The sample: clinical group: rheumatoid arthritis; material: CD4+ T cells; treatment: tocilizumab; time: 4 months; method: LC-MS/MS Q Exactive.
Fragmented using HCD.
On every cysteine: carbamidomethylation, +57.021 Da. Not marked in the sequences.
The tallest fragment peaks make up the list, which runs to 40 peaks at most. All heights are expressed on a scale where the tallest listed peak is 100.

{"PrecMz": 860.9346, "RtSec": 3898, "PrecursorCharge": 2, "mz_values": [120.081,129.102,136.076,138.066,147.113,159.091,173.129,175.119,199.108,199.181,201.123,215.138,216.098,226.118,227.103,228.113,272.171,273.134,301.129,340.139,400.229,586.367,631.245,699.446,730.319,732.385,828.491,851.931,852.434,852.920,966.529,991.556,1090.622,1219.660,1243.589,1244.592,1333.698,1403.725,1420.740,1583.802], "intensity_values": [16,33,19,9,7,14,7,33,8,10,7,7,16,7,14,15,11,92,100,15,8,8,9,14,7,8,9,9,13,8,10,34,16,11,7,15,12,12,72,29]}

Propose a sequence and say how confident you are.
* HYSNEVYELAQVLR (0.99)

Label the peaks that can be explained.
{"175.119": "y1", "586.367": "y5", "699.446": "y6", "828.491": "y7", "991.556": "y8", "1090.622": "y9", "1219.660": "y10", "1333.698": "y11", "1420.740": "y12", "1583.802": "y13", "301.129": "b2", "631.245": "b5", "730.319": "b6", "1403.725": "y12-NH3", "273.134": "a2", "851.931": "precursor-H2O++", "136.076": "imm. Y", "852.434": "precursor-H2O++ isotope"}

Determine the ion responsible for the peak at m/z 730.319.
The ion b6 accounts for m/z 730.319: the first 6 residues (HYSNEV), charge 1+.

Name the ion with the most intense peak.
At m/z 301.129: b2, corresponding to the first 2 residues (HY), charge 1+.

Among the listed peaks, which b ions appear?
b2, b5 and b6.

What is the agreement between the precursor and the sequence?
We calculate m/z 860.9363, so the error is -2.0 ppm.